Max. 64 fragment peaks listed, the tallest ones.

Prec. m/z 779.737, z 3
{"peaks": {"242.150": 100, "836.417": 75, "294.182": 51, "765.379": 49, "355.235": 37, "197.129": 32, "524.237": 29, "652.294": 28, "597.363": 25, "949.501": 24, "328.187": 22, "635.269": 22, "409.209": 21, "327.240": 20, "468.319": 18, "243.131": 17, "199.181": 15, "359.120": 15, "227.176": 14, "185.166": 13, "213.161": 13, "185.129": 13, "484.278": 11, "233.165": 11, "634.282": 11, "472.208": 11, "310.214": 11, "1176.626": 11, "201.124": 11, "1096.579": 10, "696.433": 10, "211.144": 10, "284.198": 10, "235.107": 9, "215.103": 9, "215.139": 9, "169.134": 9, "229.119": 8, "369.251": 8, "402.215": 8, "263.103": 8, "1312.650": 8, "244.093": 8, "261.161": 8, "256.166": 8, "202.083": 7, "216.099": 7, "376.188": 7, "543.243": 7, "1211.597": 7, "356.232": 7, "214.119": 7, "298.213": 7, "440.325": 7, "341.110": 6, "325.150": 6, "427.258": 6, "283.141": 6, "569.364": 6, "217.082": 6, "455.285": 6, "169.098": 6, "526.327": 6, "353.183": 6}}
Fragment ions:
m/z 185.129: internal LA
m/z 185.166: internal VL-CO
m/z 199.181: internal LL-CO
m/z 201.124: internal EV-CO
m/z 202.083: internal NS
m/z 213.161: internal VL
m/z 214.119: internal VN
m/z 216.099: internal SQ
m/z 217.082: internal TD
m/z 227.176: internal LL
m/z 229.119: internal EV
m/z 233.165: internal FL-CO
m/z 235.107: internal DF-CO
m/z 242.150: b(3)
m/z 244.093: internal QD
m/z 261.161: internal FL
m/z 263.103: internal DF
m/z 284.198: internal AVL
m/z 294.182: y(2)
m/z 298.213: internal LAL
m/z 327.240: a(4)
m/z 355.235: b(4)
m/z 359.120: internal QDD
m/z 376.188: internal DFL
m/z 409.209: y(3)
m/z 440.325: a(5)
m/z 455.285: internal VLLE
m/z 468.319: b(5)
m/z 472.208: internal LQDD
m/z 524.237: y(4)
m/z 569.364: a(6)
m/z 597.363: b(6)
m/z 634.282: y(5)-H2O
m/z 635.269: y(5)-NH3
m/z 652.294: y(5)
m/z 696.433: b(7)
m/z 765.379: y(6)
m/z 836.417: y(7)
m/z 949.501: y(8)
m/z 1096.579: y(9)
m/z 1211.597: y(10)
m/z 1312.650: y(11)
Candidate peptides:
1. AAVLLEVNSQTDFLALQDDFK: 99%
Mods: none; Share of listed intensity explained: 78%; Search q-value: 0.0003; Neutral mass: 2336.189 Da

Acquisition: The proteins were cleaved with trypsin. Acquisition: HCD on Q Exactive.